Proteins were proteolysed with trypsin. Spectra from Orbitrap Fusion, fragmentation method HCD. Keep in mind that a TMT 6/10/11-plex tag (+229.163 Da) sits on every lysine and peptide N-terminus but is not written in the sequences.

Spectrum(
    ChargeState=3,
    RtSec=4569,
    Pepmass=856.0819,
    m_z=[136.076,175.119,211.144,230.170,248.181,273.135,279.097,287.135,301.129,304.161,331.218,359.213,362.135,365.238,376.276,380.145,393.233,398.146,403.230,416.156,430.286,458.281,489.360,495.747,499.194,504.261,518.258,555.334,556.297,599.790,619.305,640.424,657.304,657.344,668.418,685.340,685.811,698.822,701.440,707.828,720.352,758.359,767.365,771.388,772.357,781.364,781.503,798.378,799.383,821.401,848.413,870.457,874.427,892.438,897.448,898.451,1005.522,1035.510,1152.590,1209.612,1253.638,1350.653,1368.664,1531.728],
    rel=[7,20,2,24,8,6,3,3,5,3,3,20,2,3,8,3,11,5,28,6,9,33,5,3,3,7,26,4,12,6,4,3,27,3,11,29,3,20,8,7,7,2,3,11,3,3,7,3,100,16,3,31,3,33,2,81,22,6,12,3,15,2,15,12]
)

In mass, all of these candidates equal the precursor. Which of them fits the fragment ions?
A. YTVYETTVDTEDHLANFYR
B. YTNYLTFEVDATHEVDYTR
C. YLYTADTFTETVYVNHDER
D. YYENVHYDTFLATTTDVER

Option: D; peptide: YYENVHYDTFLATTTDVER. Ion matches (b and y): 5 for A, 3 for B, 3 for C and 23 for D.

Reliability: very high
Marked peaks:
imm(Y) 136.076
y1 175.119
tag ion 230.170
internal HY-CO 273.135
internal YD 279.097
y2-NH3 287.135
internal HY 301.129
y2 304.161
internal YDT-H2O 362.135
a1 365.238
internal YDT 380.145
b1 393.233
y3 403.230
internal HYD 416.156
y4 518.258
b2 556.297
b7 2+ 599.790
y5 619.305
b8 2+ 657.304
a3 657.344
b3 685.340
b9-H2O 2+ 698.822
b9 2+ 707.828
y6 720.352
a4 771.388
b10-H2O 2+ 772.357
b10 2+ 781.364
b4 799.383
y7 821.401
a5 870.457
y8-H2O 874.427
y8 892.438
b5 898.451
y9 1005.522
b6 1035.510
y10 1152.590
y11 1253.638
y12-H2O 1350.653
y12 1368.664
y13 1531.728